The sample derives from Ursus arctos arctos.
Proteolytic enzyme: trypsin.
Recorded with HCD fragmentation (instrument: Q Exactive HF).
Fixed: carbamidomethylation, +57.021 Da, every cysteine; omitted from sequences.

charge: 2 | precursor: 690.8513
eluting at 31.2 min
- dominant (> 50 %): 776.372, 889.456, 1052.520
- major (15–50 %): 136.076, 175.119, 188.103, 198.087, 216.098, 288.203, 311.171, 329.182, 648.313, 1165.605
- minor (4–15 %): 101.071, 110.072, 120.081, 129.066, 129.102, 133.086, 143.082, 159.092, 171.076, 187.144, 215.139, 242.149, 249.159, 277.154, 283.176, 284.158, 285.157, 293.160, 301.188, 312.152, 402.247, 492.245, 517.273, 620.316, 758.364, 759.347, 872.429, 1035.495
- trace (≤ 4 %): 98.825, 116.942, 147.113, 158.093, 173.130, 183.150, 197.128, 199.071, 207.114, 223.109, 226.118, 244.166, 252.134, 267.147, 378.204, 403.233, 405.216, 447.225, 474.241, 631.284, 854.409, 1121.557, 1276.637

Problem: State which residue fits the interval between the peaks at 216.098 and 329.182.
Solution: Between the peaks lies a gap of 113.084, matching leucine or isoleucine (L/I), for which the residue mass is 113.084.

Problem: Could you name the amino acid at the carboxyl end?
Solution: Arginine, R.

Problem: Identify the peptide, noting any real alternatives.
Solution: NTLYLQMNS(fo)LR (90%)

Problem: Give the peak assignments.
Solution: immonium Q at 101.071; immonium Y at 136.076; y1-NH3 at 158.093; y1 at 175.119; internal TL-CO at 187.144; a2 at 188.103; internal TL-H2O at 197.128; b2-H2O at 198.087; b2-NH3 at 199.071; internal TL at 215.139; b2 at 216.098; internal LQ at 242.149; internal LY-CO at 249.159; internal LY at 277.154; y2 at 288.203; a3 at 301.188; b3-H2O at 311.171; b3-NH3 at 312.152; b3 at 329.182; internal TLY at 378.204; y3 at 403.233; internal YLQ at 405.216; b4 at 492.245; y4 at 517.273; y5-NH3 at 631.284; y5 at 648.313; y6-H2O at 758.364; y6-NH3 at 759.347; y6 at 776.372; y7-NH3 at 872.429; y7 at 889.456; y8-NH3 at 1035.495; y8 at 1052.520; y9 at 1165.605